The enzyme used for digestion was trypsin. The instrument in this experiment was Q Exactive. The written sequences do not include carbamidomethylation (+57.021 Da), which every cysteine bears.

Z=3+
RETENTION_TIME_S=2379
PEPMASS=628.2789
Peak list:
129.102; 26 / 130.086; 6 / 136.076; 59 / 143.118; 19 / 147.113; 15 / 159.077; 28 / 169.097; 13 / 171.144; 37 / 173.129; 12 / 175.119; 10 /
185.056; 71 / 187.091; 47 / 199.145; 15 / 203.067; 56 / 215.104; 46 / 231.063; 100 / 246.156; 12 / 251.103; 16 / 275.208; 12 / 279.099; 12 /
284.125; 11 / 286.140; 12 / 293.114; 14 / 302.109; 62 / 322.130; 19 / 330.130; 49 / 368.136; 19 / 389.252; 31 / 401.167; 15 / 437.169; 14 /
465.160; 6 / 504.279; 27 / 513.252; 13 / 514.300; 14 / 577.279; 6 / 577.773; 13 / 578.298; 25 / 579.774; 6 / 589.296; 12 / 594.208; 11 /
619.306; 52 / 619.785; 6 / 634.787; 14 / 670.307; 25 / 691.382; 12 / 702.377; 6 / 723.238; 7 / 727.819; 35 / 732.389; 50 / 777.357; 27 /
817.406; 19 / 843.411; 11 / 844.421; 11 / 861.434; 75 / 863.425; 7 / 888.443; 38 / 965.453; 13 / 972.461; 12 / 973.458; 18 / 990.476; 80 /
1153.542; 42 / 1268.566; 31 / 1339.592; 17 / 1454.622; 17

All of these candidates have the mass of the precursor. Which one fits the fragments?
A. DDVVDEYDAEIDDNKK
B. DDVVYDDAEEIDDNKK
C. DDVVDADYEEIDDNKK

Option C, DDVVDADYEEIDDNKK. The b and y ion matches total 14 for A, 13 for B and 19 for C.

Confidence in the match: 0.99
Ions assigned:
231.063 b2
990.476 y8
861.434 y7
136.076 imm Y
203.067 a2
619.306 y5
732.389 y6
330.130 b3
215.104 DV internal
1153.542 y9
727.819 y12++
389.252 y3
1268.566 y10
504.279 y4
777.357 y13++
129.102 y1-H2O
670.307 y11++
973.458 y8-NH3
1339.592 y11
1454.622 y12
251.103 DY-CO internal
147.113 y1
199.145 VV internal
401.167 VDAD internal
293.114 YE internal
634.787 y10++
275.208 y2
972.461 y8-H2O
279.099 DY internal
286.140 VDA internal
577.279 y9++
465.160 DADY internal
130.086 y1-NH3